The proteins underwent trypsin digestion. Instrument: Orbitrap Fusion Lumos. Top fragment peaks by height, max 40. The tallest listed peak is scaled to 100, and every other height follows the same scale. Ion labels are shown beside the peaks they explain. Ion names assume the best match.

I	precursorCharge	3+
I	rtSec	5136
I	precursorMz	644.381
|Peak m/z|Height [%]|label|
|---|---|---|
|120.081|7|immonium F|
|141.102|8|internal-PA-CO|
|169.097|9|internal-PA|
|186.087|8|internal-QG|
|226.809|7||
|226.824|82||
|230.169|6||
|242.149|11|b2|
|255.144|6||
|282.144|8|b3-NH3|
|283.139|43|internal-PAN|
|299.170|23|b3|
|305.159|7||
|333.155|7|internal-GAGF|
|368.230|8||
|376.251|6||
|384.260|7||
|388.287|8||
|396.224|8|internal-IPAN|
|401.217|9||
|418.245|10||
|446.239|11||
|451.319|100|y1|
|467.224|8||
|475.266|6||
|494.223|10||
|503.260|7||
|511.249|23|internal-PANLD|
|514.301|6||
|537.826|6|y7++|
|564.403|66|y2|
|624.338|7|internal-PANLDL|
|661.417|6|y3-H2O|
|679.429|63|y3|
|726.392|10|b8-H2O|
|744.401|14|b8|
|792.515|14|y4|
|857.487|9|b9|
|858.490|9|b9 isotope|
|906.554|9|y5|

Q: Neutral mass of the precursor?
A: 1930.121 Da, obtained as 3 × (m/z − 1.00728).

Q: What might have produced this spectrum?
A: IQGIGAGFIPANLDLK(tmtpro) [almost certain, 99%]

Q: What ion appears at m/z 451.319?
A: At m/z 451.319 the ion is y1, which denotes the last residue (K), charge 1+.

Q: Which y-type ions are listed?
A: y1, y2, y3, y4, y5 and y7.

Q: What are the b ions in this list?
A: b2, b3, b8 and b9.